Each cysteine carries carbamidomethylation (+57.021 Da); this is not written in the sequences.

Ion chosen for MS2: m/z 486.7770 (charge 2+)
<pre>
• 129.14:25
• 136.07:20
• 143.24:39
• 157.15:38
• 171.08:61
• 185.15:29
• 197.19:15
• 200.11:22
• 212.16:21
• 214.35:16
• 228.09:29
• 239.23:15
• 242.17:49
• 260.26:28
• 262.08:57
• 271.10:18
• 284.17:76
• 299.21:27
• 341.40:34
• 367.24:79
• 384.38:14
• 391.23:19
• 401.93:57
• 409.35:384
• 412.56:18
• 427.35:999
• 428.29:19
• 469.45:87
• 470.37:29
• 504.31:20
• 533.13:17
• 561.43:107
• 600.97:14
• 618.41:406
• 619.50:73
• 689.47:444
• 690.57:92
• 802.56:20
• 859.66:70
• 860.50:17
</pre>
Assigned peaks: 689.47 = y7, 618.41 = y6, 561.43 = y5, 690.57 = y7 iso1, 469.45 = b6, 284.17 = b3, 619.50 = y6 iso1, 859.66 = y9, 171.08 = b2, 401.93 = y8(2+), 262.08 = y2, 143.24 = a2, 157.15 = y1-18, 470.37 = b6 iso1, 860.50 = y9 iso1
Possible sequences:
#1 LGIAGGLESR: 0.99
Modifications: none | Chemical formula: C41H73N13O14 | Theoretical neutral mass: 971.5400 Da | Backbone bonds with an ion: 7 of 9 | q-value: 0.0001 | Observed mass: 971.539 Da | Order not shown by the fragments: L7-E8, S9-R10

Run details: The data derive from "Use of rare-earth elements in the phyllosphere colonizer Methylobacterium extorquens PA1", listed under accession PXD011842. Organism of origin: Methylorubrum extorquens PA1. Sample details: strain: PA1; material: bacterial cells. Protein digestion was performed with trypsin. Measured on Orbitrap Fusion (HCD). The fragment scans are low resolution (about ±0.5 m/z).